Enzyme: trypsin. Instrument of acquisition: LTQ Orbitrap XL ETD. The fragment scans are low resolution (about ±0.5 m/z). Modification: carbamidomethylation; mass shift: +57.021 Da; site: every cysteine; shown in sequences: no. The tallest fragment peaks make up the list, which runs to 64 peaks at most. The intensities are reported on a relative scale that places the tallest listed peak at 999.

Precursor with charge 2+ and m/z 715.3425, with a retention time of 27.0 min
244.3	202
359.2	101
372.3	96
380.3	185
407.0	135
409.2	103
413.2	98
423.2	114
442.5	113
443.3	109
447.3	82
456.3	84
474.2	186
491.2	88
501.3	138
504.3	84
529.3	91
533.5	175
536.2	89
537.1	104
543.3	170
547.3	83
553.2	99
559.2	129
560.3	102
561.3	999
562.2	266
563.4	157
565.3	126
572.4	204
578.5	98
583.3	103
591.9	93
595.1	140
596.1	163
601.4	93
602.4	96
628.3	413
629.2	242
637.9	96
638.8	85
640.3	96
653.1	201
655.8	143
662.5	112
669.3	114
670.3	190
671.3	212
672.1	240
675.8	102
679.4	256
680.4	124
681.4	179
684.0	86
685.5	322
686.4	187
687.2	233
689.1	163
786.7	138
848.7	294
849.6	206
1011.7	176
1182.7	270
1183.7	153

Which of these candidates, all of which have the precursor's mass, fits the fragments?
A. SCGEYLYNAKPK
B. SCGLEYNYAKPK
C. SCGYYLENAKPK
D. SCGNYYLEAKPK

D: SCGNYYLEAKPK. Tally of matched b and y ions: 7 for A, 9 for B, 8 for C and 11 for D.

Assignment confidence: very strong, 99%
Annotation: y6 at 685.5 | y7 at 848.7 | y10 at 1182.7 | y11^2 at 672.1 | y7 M+1 at 849.6 | y5 at 572.4 | y2 at 244.3 | y6 M+1 at 686.4 | y8 at 1011.7 | y10 M+1 at 1183.7 | b5-17 at 565.3 | y4 at 443.3 | y3 at 372.3